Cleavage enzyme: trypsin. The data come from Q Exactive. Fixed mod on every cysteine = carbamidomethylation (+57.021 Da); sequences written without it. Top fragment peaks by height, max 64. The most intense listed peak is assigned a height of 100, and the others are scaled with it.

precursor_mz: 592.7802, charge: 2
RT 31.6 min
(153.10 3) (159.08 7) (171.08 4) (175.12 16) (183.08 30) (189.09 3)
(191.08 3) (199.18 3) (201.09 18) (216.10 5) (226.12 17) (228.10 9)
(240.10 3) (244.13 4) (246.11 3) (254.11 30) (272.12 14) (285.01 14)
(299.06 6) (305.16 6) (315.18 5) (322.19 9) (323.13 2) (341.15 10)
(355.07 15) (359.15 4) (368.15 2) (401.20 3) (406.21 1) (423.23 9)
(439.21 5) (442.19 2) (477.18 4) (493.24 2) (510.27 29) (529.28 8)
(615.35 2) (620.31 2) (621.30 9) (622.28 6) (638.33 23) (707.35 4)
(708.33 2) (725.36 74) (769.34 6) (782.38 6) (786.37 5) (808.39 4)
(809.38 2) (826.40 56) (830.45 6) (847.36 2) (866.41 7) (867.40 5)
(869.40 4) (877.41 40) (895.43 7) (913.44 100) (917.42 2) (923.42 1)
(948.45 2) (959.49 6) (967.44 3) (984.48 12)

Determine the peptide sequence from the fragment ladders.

The 2+ precursor ion, m/z 592.7802, has neutral mass 1183.546 Da.

Start at 19.018 (water plus a proton) and follow the y series from the C-terminus:
y1 175.12: +156.10 = R
y2 322.19: +147.07 = F
y3 423.23: +101.04 = T
y4 510.27: +87.04 = S
y5 638.33: +128.06 = Q
y6 725.36: +87.03 = S
y7 826.40: +101.04 = T
y8 913.44: +87.04 = S
y9 984.48: +71.04 = A
The whole peptide (MH+) lies 200.07 above the last y ion, matching perhaps A + E (order unknown)

For the b series, read from the N-terminus and start from a proton (1.007):
b2 201.09: +200.08 = perhaps A + E (order unknown)
b3 272.12: +71.03 = A
b4 359.15: +87.03 = S

From these steps alone: <gap 200.08>ASTSQSTFR.

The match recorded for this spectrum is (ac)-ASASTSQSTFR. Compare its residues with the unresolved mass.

(ac)-AS accounts for the 200.08 gap (calc. 200.080).
Total: 1183.547 Da calculated, 1183.546 Da from the precursor.

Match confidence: 0.99
Matched peaks: 913.44 [y8]; 725.36 [y6]; 826.40 [y7]; 183.08 [b2-H2O]; 254.11 [b3-H2O]; 510.27 [y4]; 638.33 [y5]; 201.09 [b2]; 175.12 [y1]; 272.12 [b3]; 984.48 [y9]; 341.15 [b4-H2O]; 228.10 [internal SAS-H2O]; 423.23 [y3]; 322.19 [y2]; 621.30 [y5-NH3]; 895.43 [y8-H2O]; 159.08 [internal SA]; 305.16 [y2-NH3]; 216.10 [internal SQ]; 171.08 [internal ST-H2O]; 808.39 [y7-H2O]; 359.15 [b4]; 244.13 [a3]; 707.35 [y6-H2O]; 967.44 [y9-NH3]; 246.11 [internal SAS]; 189.09 [internal ST]; 809.38 [y7-NH3]; 708.33 [y6-NH3]; 442.19 [b5-H2O]; 493.24 [y4-NH3]; 620.31 [y5-H2O]; 406.21 [y3-NH3]